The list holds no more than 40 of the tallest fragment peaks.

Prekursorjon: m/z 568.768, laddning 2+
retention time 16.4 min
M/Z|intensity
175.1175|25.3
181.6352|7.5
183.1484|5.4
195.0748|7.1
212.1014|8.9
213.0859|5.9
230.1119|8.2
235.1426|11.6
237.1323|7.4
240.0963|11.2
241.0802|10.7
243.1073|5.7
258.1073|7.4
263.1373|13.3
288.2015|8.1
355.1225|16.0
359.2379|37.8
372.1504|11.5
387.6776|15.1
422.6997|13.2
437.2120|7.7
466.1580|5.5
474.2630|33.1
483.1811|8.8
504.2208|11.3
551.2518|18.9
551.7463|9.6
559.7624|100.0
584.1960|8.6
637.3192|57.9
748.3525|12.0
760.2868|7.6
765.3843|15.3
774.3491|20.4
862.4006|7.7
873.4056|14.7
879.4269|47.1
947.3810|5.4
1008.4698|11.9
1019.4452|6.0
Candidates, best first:
- QENQYDALR [99%]
Calculated mass: 1135.5258 Da
Backbone bonds with an ion: 7 of 8
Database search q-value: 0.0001
Taxon: Saccharomyces cerevisiae
Fragment matches:
mz,ion
175.1175,y1
230.1119,a2
240.0963,b2-H2O
241.0802,b2-NH3
243.1073,internal NQ
258.1073,b2
288.2015,y2
355.1225,b3-NH3
359.2379,y3
372.1504,b3
474.2630,y4
483.1811,b4-NH3
559.7624,precursor-H2O++
748.3525,y6-NH3
760.2868,b6-H2O
765.3843,y6
862.4006,y7-NH3
879.4269,y7
1008.4698,y8

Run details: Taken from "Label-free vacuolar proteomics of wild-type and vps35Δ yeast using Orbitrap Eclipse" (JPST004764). Organism: Saccharomyces cerevisiae. Sample details: strain: BY4741; material: isolated vacuoles; genotype: vps35 deletion; time: stationary phase. Protease: trypsin. The measurements used Orbitrap Eclipse as the mass spectrometer and HCD for fragmentation.